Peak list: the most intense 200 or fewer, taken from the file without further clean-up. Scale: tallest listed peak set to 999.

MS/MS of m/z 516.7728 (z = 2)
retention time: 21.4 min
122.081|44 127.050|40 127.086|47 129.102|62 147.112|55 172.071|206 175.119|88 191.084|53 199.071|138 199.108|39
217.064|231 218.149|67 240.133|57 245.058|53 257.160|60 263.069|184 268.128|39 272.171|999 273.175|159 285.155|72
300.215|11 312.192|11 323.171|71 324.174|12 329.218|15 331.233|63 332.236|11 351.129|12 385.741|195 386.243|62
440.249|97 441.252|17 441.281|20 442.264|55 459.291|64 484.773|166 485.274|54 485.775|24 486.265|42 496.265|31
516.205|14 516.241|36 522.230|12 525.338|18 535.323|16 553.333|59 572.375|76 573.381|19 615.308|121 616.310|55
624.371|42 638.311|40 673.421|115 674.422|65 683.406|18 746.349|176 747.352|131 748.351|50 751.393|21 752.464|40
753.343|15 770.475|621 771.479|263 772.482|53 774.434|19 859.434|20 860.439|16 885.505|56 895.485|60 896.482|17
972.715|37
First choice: M[Oxidation]DPTLQLAK
Certainty: 99%
Modifications: oxidation on M1
Mass error: -1.0 ppm
Explained intensity: 48%
Species: Spironucleus salmonicida
Order not shown by the fragments: none
Interpreted peaks: 129.102 is y1-H2O | 147.112 is y1 | 199.071 is b2-CH4SO | 218.149 is y2 | 245.058 is b2-H2O | 263.069 is b2 | 312.192 is internal PTL | 331.233 is y3 | 332.236 is y3 isotope | 385.741 is y7++ | 386.243 is y7++ isotope | 440.249 is internal PTLQ | 441.252 is internal PTLQ isotope | 441.281 is y4-H2O | 442.264 is y4-NH3 | 459.291 is y4 | 484.773 is precursor-CH4SO++ | 485.274 is precursor-CH4SO++ isotope | 485.775 is precursor-CH4SO++ 2nd isotope | 553.333 is internal PTLQL | 572.375 is y5 | 573.381 is y5 isotope | 624.371 is internal PTLQLA | 638.311 is b6-CH4SO | 673.421 is y6 | 674.422 is y6 isotope | 751.393 is b7-CH4SO | 752.464 is y7-H2O | 770.475 is y7 | 771.479 is y7 isotope | 772.482 is y7 2nd isotope | 885.505 is y8
Probable co-eluting peptide: GNIMEVDPR, 2+, precursor 515.75. Ions: 172.071 is b2 | 175.119 is y1 | 272.171 is y2 | 285.155 is b3 | 486.265 is y4 | 615.308 is y5 | 746.349 is y6 | 859.434 is y7

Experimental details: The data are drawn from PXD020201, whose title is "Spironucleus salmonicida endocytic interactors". The sample material stems from Spironucleus salmonicida. The sample: extract: native anti-HA co-immunoprecipitation eluate. Enzymatic digestion was performed using trypsin. Measurements were performed with Orbitrap Fusion Lumos as the instrument.